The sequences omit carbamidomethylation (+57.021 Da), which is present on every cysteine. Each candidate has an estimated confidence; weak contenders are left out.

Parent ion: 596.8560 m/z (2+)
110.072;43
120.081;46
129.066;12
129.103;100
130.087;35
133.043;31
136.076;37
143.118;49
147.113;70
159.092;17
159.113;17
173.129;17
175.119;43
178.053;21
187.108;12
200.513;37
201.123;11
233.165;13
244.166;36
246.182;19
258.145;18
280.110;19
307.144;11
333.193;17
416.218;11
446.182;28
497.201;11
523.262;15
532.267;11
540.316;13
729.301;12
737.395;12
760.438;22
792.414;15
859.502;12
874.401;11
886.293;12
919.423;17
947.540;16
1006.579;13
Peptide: LTGNHITPIVK - 99%
Molecular formula: C54H93N15O15; Monoisotopic mass: 1191.6976 Da; Bonds covered: 5 of 10; Organism: Tenebrio molitor; Neutral mass: 1191.697 Da; Order taken from the database: T2-H5, I6-T7, P8-I9
Annotation: 110.07 is imm H | 129.10 is y1-H2O | 130.09 is y1-NH3 | 147.11 is y1 | 244.17 is a3 | 246.18 is y2 | 523.26 is b5 | 540.32 is y10++ | 737.40 is b7 | 947.54 is b9

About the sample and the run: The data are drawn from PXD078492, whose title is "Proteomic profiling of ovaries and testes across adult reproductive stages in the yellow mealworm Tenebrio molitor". Sample from Tenebrio molitor. Gonad proteins digested to peptides; EASY-nLC 1200 with C18 trap and 15 cm analytical column, 120-min gradient, Q Exactive HF, data-dependent acquisition. Protein cleavage by trypsin. MS instrument: Q Exactive HF | fragmentation: HCD.